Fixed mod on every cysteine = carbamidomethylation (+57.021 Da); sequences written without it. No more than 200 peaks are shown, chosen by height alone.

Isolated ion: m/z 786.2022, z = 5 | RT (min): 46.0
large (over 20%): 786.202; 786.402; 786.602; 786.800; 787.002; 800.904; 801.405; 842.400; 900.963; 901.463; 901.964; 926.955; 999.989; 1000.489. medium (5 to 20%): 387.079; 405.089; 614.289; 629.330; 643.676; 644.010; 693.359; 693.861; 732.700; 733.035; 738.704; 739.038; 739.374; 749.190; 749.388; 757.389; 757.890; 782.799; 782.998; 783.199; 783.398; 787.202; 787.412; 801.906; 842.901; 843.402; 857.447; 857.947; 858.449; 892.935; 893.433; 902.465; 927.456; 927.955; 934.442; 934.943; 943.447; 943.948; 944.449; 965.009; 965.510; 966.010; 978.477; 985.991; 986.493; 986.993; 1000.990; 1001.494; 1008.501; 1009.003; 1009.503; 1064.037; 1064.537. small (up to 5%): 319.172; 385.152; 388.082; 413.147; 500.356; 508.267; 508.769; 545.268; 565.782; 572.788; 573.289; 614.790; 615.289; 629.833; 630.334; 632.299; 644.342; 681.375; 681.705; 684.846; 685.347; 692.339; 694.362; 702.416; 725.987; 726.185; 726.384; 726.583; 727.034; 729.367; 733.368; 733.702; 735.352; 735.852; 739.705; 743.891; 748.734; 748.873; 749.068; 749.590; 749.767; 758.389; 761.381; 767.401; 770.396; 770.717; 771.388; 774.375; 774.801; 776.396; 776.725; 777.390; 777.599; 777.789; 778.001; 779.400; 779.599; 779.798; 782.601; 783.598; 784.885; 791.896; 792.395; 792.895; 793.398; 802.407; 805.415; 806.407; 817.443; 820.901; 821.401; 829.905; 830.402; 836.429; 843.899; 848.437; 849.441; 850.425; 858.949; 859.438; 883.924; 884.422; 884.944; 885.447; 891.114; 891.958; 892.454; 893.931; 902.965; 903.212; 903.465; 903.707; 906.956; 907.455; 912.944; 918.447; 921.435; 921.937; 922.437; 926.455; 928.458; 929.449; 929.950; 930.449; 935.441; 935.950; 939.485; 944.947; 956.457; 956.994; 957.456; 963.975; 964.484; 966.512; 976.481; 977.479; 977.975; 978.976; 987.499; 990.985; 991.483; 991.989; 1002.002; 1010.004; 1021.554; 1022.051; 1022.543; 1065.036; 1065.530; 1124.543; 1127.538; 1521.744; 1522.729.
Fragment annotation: y3 (319.172) | y5 (545.268) | y6 (632.299) | y9++ (508.267) | y10++ (572.788) | y11++ (629.330) | y12++ (693.359) | y13++ (757.389) | y14++ (800.904) | y15++ (857.447) | y16++ (900.963) | y17++ (965.009) | y17+++ (643.676) | y18++ (1021.554) | y18+++ (681.375) | y20+++ (748.734) | y32^5 (725.987) | b11++ (614.289) | b13++ (735.352) | b15++ (842.400) | b17++ (943.447) | b18++ (999.989) | b19++ (1064.037) | b20+++ (738.704) | b21+++ (776.396) | b22+++ (805.415) | y7-H2O (770.396) | y10-NH3 (1127.538) | y12-NH3++ (684.846) | y13-NH3++ (748.873) | y14-H2O++ (791.896) | y14-NH3++ (792.395) | y15-H2O++ (848.437) | y16-H2O++ (891.958) | b16-H2O++ (883.924) | b17-H2O++ (934.442) | b18-H2O++ (990.985) | precursor-H2O^5 (782.601) | precursor-NH3^5 (782.799) | precursor^5 (786.202) | y9++ isotope (508.769) | y10++ isotope (573.289) | b11++ isotope (614.790) | b11++ 2nd isotope (615.289) | y11++ isotope (629.833) | y11++ 2nd isotope (630.334) | y17+++ isotope (644.010) | y17+++ 2nd isotope (644.342) | y18+++ isotope (681.705) | y12-NH3++ isotope (685.347) | y12++ isotope (693.861) | y12++ 2nd isotope (694.362) | y32^5 isotope (726.185) | y32^5 2nd isotope (726.384) | y32^5 3rd isotope (726.583) | b13++ isotope (735.852) | b20+++ isotope (739.038) | b20+++ 2nd isotope (739.374) | b20+++ 3rd isotope (739.705) | y20+++ isotope (749.068) | y13++ isotope (757.890) | y13++ 2nd isotope (758.389) | b21+++ isotope (776.725) | precursor-NH3^5 isotope (782.998) | precursor-NH3^5 2nd isotope (783.199) | precursor-NH3^5 3rd isotope (783.398) | precursor^5 isotope (786.402) | precursor^5 2nd isotope (786.602) | precursor^5 3rd isotope (786.800) | y14-NH3++ isotope (792.895) | y14-NH3++ 2nd isotope (793.398) | y14++ isotope (801.405) | y14++ 2nd isotope (801.906) | y14++ 3rd isotope (802.407) | b15++ isotope (842.901) | b15++ 2nd isotope (843.402) | b15++ 3rd isotope (843.899) | y15++ isotope (857.947) | y15++ 2nd isotope (858.449) | y15++ 3rd isotope (858.949) | b16-H2O++ isotope (884.422) | y16-H2O++ isotope (892.454) | y16++ isotope (901.463) | y16++ 2nd isotope (901.964) | y16++ 3rd isotope (902.465) | b17-H2O++ isotope (934.943) | b17-H2O++ 2nd isotope (935.441) | b17-H2O++ 3rd isotope (935.950) | b17++ isotope (943.948) | b17++ 2nd isotope (944.449) | b17++ 3rd isotope (944.947) | y17++ isotope (965.510) | y17++ 2nd isotope (966.010) | y17++ 3rd isotope (966.512) | b18-H2O++ isotope (991.483) | b18-H2O++ 2nd isotope (991.989) | b18++ isotope (1000.489) | b18++ 2nd isotope (1000.990) | b18++ 3rd isotope (1001.494) | y18++ isotope (1022.051) | b19++ isotope (1064.537) | b19++ 2nd isotope (1065.036) | b19++ 3rd isotope (1065.530)
Top candidate: ADDANVVRDRDLEVDTTLKSLSQQIENIRSPEGSR
Confidence: near certain
Elemental formula: C161H272N52O62 | Monoisotopic mass: 3925.9730 Da | Explained intensity: 73% | Bond coverage: 17 of 34 | From protein: Collagen alpha-1(I) chain (COL1A1, P02452) | Location: 1218-1252 | Organism: Homo sapiens | Precursor neutral mass: 3925.975 Da | Order taken from the database: A1-D3, A4-D11, L12-E13, V14-D15, N27-R29, P31-E32, G33-R35

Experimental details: Sample organism: Homo sapiens. The study tests a serum- and albumin-free culture approach for adipose-derived stem cells (ASCs) and uses it to assess how hypoxia changes the ASC proteome. ASCs from three donors were preconditioned for 24 h at 20 % or 1 % oxygen. Conditioned medium was split into a secretome (>30 kDa) and a peptidome (3–30 kDa) fraction, cell lysates gave the proteome, and each was measured in four biological replicates by label-free LC-MS/MS. Conditions of this sample: strain: primary adipose-derived stem cells; medium: StemPro E8 serum- and albumin-free medium; time: 24 h preconditioning; method: nanoUPLC C18 reversed phase, Q Exactive Plus, positive mode, label-free. Cleavage enzyme: trypsin. Frag. method: HCD.